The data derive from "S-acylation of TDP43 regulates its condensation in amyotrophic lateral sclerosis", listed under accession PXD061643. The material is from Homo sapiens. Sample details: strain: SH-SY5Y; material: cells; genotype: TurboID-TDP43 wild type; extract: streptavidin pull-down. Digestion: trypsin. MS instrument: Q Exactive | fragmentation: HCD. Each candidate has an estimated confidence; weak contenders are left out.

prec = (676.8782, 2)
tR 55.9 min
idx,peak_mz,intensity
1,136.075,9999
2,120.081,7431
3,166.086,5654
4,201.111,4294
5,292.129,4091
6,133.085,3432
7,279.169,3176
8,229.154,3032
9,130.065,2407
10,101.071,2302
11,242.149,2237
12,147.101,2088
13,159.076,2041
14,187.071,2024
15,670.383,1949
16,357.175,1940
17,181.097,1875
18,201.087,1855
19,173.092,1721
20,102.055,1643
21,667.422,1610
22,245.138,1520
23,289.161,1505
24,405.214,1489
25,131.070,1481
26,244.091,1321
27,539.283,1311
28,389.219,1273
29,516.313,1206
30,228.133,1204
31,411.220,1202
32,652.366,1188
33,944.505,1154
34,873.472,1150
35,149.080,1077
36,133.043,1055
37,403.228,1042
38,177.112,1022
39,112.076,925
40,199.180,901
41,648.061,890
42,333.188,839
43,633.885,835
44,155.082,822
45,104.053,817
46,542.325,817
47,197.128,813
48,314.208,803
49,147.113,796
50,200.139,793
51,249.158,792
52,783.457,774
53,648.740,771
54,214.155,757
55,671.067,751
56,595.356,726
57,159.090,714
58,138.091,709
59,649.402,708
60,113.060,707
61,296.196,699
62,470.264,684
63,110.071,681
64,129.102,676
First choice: IQDLSLLYQLF
Estimated probability: 99%
PTMs: none
Formula: C65H101N13O18
Calculated monoisotopic mass: 1351.7388 Da
Precursor error: +2.3 ppm
Measured neutral mass: 1351.742 Da
Termini: one end was not made by the enzyme
Explained peaks: Q immonium 101.07, F immonium 120.08, Y immonium 136.08, y1 166.09, a2 214.16, b2 242.15, y2 279.17, internal LSL-H2O 296.20, internal LSL 314.21, b3 357.18, y3-H2O 389.22, internal LYQ 405.21, b4 470.26, b5-H2O 539.28, b6-H2O 652.37, b7 783.46